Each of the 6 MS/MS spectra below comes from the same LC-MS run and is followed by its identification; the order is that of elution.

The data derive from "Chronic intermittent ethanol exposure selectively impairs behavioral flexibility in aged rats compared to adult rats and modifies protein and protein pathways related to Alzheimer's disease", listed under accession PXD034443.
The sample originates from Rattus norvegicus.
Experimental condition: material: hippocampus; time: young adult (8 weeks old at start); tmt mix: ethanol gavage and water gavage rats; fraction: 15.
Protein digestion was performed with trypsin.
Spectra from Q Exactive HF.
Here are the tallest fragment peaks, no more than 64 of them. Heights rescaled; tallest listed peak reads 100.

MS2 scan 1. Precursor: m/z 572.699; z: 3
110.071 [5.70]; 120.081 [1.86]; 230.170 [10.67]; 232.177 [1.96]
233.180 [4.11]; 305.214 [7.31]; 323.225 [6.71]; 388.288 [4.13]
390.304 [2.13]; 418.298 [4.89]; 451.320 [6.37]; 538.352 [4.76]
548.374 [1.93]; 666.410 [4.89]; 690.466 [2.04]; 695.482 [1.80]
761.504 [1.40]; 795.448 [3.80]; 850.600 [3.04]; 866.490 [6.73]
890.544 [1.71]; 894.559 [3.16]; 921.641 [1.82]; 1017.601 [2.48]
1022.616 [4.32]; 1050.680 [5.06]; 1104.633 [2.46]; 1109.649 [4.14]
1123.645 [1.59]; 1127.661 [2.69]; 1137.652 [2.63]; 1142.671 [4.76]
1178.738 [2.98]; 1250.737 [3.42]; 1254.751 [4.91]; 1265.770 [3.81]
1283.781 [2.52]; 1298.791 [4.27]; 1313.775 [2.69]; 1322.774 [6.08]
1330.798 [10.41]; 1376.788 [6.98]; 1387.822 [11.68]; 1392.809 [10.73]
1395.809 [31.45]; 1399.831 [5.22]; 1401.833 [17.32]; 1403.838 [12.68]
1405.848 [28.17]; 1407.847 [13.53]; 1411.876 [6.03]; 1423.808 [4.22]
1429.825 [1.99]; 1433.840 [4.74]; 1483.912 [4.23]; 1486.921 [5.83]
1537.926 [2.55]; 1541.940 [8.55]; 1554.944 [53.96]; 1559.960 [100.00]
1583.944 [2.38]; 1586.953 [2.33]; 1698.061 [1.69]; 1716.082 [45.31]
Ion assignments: 451.32 -> y1 +K(+304.21), 538.35 -> y2 +S, 666.41 -> y3 +Q, 795.45 -> y4 +E, 866.49 -> y5 +A, 1298.79 -> y6 +K(+304.21), 418.30 -> b1 +(+304.21)-L, 850.60 -> b2 +K(+304.21), 921.64 -> b3 +A, 1050.68 -> b4 +E, 1178.74 -> b5 +Q, 1265.77 -> b6 +S, 390.30 -> a1, 1716.08 -> precursor, 305.21 -> tag ion
Best candidate: (+304.21)-LK(+304.21)AEQSK(+304.21) (probable, 90%)
PTMs: a TMTpro tag on the N-terminus, a TMTpro tag on K2 and a TMTpro tag on K7 | Formula: C58[13C]21H137N13[15N]6O21 | Monoisotopic mass: 1715.0763 Da | Backbone bonds with an ion: 6 of 6

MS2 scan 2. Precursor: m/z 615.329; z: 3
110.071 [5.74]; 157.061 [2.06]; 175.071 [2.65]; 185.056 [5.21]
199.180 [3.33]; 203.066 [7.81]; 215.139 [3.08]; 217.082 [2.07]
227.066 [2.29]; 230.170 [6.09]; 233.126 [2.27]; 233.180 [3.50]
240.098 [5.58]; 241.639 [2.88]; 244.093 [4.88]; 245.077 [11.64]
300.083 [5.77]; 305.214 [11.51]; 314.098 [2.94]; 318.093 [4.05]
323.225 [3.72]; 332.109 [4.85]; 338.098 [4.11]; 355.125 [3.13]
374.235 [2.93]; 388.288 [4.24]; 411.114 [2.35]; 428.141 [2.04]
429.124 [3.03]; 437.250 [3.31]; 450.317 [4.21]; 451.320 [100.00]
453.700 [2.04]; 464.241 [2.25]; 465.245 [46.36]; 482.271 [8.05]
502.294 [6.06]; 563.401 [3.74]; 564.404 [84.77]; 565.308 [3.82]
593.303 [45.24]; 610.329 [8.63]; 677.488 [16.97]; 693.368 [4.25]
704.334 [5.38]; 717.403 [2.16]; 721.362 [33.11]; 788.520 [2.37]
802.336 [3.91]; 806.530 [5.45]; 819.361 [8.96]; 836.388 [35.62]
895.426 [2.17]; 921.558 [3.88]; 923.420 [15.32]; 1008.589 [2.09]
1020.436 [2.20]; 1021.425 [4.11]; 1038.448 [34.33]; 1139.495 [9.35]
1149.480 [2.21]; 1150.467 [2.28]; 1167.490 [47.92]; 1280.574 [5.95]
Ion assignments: 451.32 -> y1 +K(+304.21), 564.40 -> y2 +L, 677.49 -> y3 +L, 806.53 -> y4 +E, 921.56 -> y5 +D, 1008.59 -> y6 +S, 465.25 -> b1 +(+304.21)-C(+57.02), 593.30 -> b2 +Q, 721.36 -> b3 +Q, 836.39 -> b4 +D, 923.42 -> b5 +S, 1038.45 -> b6 +D, 1167.49 -> b7 +E, 1280.57 -> b8 +L, 788.52 -> y4-H2O, 704.33 -> b3-NH3, 819.36 -> b4-NH3, 1020.44 -> b6-H2O, 1021.43 -> b6-NH3, 1149.48 -> b7-H2O, 1150.47 -> b7-NH3, 437.25 -> a1, 565.31 -> a2, 693.37 -> a3, 895.43 -> a5, 1139.50 -> a7, 175.07 -> internal DS-CO, 185.06 -> internal DS-H2O, 203.07 -> internal DS, 217.08 -> internal DE-CO, 227.07 -> internal DE-H2O, 244.09 -> internal QD, 245.08 -> internal DE, 300.08 -> internal DSD-H2O, 314.10 -> internal SDE-H2O, 318.09 -> internal DSD, 332.11 -> internal SDE, 305.21 -> tag ion
Best candidate: (+304.21)-C(+57.02)QQDSDELLK(+304.21) (confident, 99%)
PTMs: a TMTpro tag on the N-terminus, carbamidomethylation on C1 and a TMTpro tag on K10 | Formula: C65[13C]14H132N16[15N]4O27S | Monoisotopic mass: 1842.9643 Da | Backbone bonds with an ion: 9 of 9

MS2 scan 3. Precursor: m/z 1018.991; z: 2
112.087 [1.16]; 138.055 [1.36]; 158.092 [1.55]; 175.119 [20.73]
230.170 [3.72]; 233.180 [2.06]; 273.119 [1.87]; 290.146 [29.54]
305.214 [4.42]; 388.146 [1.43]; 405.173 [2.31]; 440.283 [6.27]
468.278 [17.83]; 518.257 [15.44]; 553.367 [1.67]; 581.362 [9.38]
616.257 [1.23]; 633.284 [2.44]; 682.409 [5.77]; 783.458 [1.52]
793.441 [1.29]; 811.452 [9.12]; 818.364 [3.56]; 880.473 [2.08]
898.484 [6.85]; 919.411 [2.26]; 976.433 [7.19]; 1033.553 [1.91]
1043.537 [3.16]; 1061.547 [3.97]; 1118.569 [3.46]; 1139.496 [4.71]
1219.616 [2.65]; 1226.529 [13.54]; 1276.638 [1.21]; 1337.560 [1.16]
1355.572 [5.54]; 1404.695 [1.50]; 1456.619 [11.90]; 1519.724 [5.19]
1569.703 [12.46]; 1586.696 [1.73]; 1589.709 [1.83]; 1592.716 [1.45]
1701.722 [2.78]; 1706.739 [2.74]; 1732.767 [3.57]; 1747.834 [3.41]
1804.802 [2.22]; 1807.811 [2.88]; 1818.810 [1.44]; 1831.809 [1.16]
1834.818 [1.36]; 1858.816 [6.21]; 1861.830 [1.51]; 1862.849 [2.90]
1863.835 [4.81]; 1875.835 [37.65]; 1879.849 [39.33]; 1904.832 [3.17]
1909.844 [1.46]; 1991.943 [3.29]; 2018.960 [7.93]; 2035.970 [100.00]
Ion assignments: 175.12 -> y1 +R, 290.15 -> y2 +D, 405.17 -> y3 +D, 518.26 -> y4 +I, 633.28 -> y5 +D, 818.36 -> y7 +GQ, 919.41 -> y8 +T, 976.43 -> y9 +G, 1139.50 -> y10 +Y, 1226.53 -> y11 +S, 1355.57 -> y12 +E, 1456.62 -> y13 +T, 1569.70 -> y14 +L, 468.28 -> b1 +(+304.21)-Y, 581.36 -> b2 +L, 682.41 -> b3 +T, 811.45 -> b4 +E, 898.48 -> b5 +S, 1061.55 -> b6 +Y, 1118.57 -> b7 +G, 1219.62 -> b8 +T, 1276.64 -> b9 +G, 1404.70 -> b10 +Q, 1519.72 -> b11 +D, 1747.83 -> b13 +ID, 1862.85 -> b14 +D, 158.09 -> y1-NH3, 273.12 -> y2-NH3, 388.15 -> y3-NH3, 616.26 -> y5-NH3, 1337.56 -> y12-H2O, 793.44 -> b4-H2O, 880.47 -> b5-H2O, 1043.54 -> b6-H2O, 440.28 -> a1, 553.37 -> a2, 783.46 -> a4, 1033.55 -> a6, 112.09 -> R-NH3 immonium, 305.21 -> tag ion
Best candidate: (+304.21)-YLTESYGTGQDIDDR (confident, 99%)
PTMs: a TMTpro tag on the N-terminus | Formula: C81[13C]7H134N20[15N]2O33 | Monoisotopic mass: 2035.9659 Da | Backbone bonds with an ion: 14 of 14

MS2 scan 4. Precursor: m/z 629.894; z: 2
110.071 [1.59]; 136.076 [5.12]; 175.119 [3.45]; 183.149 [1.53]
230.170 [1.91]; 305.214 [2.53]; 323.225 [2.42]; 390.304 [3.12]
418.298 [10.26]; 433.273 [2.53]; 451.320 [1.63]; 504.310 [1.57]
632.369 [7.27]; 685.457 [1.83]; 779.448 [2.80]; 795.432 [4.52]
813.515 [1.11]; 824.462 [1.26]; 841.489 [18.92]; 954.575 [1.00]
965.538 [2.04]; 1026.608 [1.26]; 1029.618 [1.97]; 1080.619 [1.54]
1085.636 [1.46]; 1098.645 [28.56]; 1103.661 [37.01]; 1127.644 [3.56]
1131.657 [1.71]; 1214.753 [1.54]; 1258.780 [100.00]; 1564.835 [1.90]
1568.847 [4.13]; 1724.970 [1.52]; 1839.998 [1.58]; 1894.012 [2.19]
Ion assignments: 175.12 -> y1 +R, 841.49 -> y8, 418.30 -> b1 +(+304.21)-L, 685.46 -> b4 +PGL, 813.52 -> b5 +Q, 824.46 -> y8-NH3, 390.30 -> a1, 1258.78 -> precursor, 305.21 -> tag ion
Best candidate: (+304.21)-LPGLQATVR (probable, 90%)
PTMs: a TMTpro tag on the N-terminus | Formula: C50[13C]7H100N14[15N]2O15 | Monoisotopic mass: 1257.7730 Da | Backbone bonds with an ion: 4 of 8

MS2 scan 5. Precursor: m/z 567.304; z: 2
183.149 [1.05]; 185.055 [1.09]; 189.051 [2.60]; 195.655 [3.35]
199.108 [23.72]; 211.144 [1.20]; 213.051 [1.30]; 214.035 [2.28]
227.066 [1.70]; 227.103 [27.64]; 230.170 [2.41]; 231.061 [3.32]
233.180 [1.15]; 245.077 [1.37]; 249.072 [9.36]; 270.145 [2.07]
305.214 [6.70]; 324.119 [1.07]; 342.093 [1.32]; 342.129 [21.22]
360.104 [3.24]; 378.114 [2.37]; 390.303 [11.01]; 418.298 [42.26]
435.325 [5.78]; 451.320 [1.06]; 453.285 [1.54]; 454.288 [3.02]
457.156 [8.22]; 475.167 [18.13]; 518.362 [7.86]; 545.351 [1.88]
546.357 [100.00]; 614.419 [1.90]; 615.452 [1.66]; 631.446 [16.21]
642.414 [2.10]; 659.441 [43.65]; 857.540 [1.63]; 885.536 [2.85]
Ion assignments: 249.07 -> y2 +DD, 378.11 -> y3 +E, 475.17 -> y4 +P, 418.30 -> b1 +(+304.21)-I, 546.36 -> b2 +Q, 659.44 -> b3 +L, 885.54 -> b5 +PE, 231.06 -> y2-H2O, 360.10 -> y3-H2O, 457.16 -> y4-H2O, 642.41 -> b3-NH3, 390.30 -> a1, 518.36 -> a2, 631.45 -> a3, 857.54 -> a5, 183.15 -> internal LP-CO, 199.11 -> internal PE-CO, 211.14 -> internal LP, 227.07 -> internal ED-H2O, 227.10 -> internal PE, 245.08 -> internal ED, 324.12 -> internal PED-H2O, 342.13 -> internal PED, 305.21 -> tag ion
Best candidate: (+304.21)-IQLPEDD (confident, 99%)
PTMs: a TMTpro tag on the N-terminus | Formula: C43[13C]7H81N9[15N]2O18 | Monoisotopic mass: 1132.5937 Da | Backbone bonds with an ion: 5 of 6

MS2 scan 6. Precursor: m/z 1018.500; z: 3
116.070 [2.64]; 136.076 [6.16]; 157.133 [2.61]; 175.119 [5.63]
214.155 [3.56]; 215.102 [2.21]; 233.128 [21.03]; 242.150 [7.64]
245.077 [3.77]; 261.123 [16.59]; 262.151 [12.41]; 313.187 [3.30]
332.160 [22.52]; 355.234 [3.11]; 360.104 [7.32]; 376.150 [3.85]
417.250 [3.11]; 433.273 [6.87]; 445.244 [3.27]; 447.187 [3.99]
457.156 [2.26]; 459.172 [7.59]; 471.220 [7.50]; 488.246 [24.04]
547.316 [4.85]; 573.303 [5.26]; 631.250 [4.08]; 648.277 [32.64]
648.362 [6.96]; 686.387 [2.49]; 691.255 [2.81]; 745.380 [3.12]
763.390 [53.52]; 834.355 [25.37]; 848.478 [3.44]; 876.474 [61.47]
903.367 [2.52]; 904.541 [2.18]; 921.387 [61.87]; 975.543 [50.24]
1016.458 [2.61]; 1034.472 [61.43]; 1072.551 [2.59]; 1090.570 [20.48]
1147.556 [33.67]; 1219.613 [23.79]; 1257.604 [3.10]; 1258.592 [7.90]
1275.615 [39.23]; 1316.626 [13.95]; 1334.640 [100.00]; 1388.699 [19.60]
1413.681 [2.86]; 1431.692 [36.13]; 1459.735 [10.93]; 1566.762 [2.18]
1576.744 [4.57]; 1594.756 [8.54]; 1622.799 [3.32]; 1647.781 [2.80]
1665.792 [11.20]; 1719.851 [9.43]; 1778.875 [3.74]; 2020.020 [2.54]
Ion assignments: 175.12 -> y1 +R, 262.15 -> y2 +S, 488.25 -> y4 +PE, 648.28 -> y5 +C(+57.02), 834.36 -> y6 +W, 921.39 -> y7 +S, 1034.47 -> y8 +I, 1147.56 -> y9 +I, 1275.62 -> y10 +Q, 1388.70 -> y11 +I, 1459.74 -> y12 +A, 1622.80 -> y13 +Y, 1719.85 -> y14 +P, 433.27 -> b1 +(+304.21)-Q, 547.32 -> b2 +N, 648.36 -> b3 +T, 763.39 -> b4 +D, 876.47 -> b5 +I, 975.54 -> b6 +V, 1090.57 -> b7 +D, 1219.61 -> b8 +E, 1334.64 -> b9 +D, 1431.69 -> b10 +P, 1594.76 -> b11 +Y, 1665.79 -> b12 +A, 1778.88 -> b13 +I, 2020.02 -> b15 +QI, 471.22 -> y4-NH3, 631.25 -> y5-NH3, 1016.46 -> y8-H2O, 1257.60 -> y10-H2O, 1258.59 -> y10-NH3, 745.38 -> b4-H2O, 1072.55 -> b7-H2O, 1316.63 -> b9-H2O, 1413.68 -> b10-H2O, 1576.74 -> b11-H2O, 1647.78 -> b12-H2O, 848.48 -> a5, 1566.76 -> a11, 214.16 -> internal IQ-CO, 215.10 -> internal VD, 233.13 -> internal PY-CO, 242.15 -> internal IQ, 245.08 -> internal DE, 261.12 -> internal PY, 313.19 -> internal AIQ, 332.16 -> internal PYA, 355.23 -> internal IQI, 360.10 -> internal DED, 376.15 -> internal DPY, 445.24 -> internal PYAI, 447.19 -> internal DPYA, 457.16 -> internal DEDP, 459.17 -> internal VDED, 573.30 -> internal PYAIQ, 686.39 -> internal PYAIQI, 136.08 -> Y immonium
Best candidate: (+304.21)-QNTDIVDEDPYAIQIISWC(+57.02)PESR (confident, 99%)
PTMs: a TMTpro tag on the N-terminus and carbamidomethylation on C19 | Formula: C127[13C]7H206N32[15N]2O45S | Monoisotopic mass: 3052.4773 Da | Backbone bonds with an ion: 21 of 22